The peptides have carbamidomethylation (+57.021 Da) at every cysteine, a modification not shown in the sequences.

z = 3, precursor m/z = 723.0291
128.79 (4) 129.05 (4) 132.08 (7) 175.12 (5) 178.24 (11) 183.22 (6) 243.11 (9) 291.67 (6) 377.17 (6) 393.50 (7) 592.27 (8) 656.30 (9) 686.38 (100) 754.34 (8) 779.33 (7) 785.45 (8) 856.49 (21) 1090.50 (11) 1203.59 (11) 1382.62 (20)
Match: HRTDNEISTEQAVPVDSLR
Posterior probability: 0.90
Calculated monoisotopic mass: 2166.0665 Da
Error: -0.5 ppm
Bond coverage: 6 of 18
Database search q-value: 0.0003
Precursor neutral mass: 2166.065 Da
Explained peaks:
128.79 (4) [n/a] 129.05 (4) [n/a] 132.08 (7) [n/a] 175.12 (5) [y1] 178.24 (11) [n/a] 183.22 (6) [n/a] 243.11 (9) [n/a] 291.67 (6) [n/a] 377.17 (6) [b6^2] 393.50 (7) [n/a] 592.27 (8) [b10^2] 656.30 (9) [b11^2] 686.38 (100) [y6] 754.34 (8) [n/a] 779.33 (7) [n/a] 785.45 (8) [y7] 856.49 (21) [y8] 1090.50 (11) [n/a] 1203.59 (11) [n/a] 1382.62 (20) [b12]

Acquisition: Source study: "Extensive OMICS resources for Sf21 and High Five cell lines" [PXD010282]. Organisms in this study: Spodoptera frugiperda and Trichoplusia ni. Recorded for this sample: strain: High Five; material: cells; extract: tryptic peptides, high pH reversed-phase prefractionated; method: MaxQuant Andromeda peak list, HCD FTMS. Protease for the digest: trypsin. These are deconvoluted peaks, so an ion of higher charge, the precursor included, can appear at its 1+ m/z.